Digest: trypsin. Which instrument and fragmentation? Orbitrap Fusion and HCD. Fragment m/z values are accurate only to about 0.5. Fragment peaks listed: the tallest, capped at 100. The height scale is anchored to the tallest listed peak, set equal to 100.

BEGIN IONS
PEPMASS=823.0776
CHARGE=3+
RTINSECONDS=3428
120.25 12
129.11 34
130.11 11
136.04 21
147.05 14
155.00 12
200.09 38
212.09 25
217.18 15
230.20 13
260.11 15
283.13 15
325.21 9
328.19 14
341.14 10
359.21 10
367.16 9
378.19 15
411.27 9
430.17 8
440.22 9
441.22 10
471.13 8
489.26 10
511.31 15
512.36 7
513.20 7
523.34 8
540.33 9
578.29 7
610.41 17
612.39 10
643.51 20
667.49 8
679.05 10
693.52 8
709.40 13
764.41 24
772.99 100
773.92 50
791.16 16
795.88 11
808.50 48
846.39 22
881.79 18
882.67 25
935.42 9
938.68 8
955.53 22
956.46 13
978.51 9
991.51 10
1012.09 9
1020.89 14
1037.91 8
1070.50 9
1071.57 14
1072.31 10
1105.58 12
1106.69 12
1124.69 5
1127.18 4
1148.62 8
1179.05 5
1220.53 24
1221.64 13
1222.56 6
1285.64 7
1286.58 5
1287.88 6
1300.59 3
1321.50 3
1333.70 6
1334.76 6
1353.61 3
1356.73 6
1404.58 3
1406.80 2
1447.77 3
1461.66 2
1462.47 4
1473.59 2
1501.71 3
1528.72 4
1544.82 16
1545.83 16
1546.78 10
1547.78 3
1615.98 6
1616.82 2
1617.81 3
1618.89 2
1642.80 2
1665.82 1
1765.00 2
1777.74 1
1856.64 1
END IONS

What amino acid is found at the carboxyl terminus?
The residue is lysine (K).

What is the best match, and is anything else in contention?
AGAQTEFFAPNIDQMHVVNHIK (confident)

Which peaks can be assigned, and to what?
147.05 y1 +K | 260.11 y2 +I | 511.31 y4 +NH | 610.41 y5 +V | 709.40 y6 +V | 846.39 y7 +H | 489.26 y8++ +M | 1105.58 y9 +Q | 1220.53 y10 +D | 1333.70 y11 +I | 667.49 y11++ | 1447.77 y12 +N | 1544.82 y13 +P | 772.99 y13++ | 1615.98 y14 +A | 808.50 y14++ | 881.79 y15++ +F | 955.53 y16++ +F | 1070.50 y18++ +TE | 129.11 b2 +AG | 200.09 b3 +A | 328.19 b4 +Q | 411.27 b5-H2O | 540.33 b6-H2O | 1473.59 b14-NH3 | 1221.64 y10 iso1 | 1334.76 y11 iso1 | 1545.83 y13 iso1 | 1616.82 y14 iso1

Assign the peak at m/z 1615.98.
The m/z 1615.98 peak is y14, meaning the last 14 residues (APNIDQMHVVNHIK), charge 1+.

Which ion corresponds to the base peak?
m/z 772.99 represents y13++, namely the last 13 residues (PNIDQMHVVNHIK), charge 2+.

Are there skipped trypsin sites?
No missed cleavages.